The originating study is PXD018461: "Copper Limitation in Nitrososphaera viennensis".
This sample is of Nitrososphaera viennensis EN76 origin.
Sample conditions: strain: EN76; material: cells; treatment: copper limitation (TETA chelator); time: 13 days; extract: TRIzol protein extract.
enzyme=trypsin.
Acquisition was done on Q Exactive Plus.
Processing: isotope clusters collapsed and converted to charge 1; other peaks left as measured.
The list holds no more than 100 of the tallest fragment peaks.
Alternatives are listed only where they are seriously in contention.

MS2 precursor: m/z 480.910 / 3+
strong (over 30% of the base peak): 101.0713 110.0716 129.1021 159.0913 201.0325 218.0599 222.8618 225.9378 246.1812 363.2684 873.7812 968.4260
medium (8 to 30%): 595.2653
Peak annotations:
246.1812  y2
218.0599  b2
129.1021  y1-H2O
110.0716  imm H
First choice: GC[Carbamidomethyl]PLHDTLVSDVK [about even, 60%]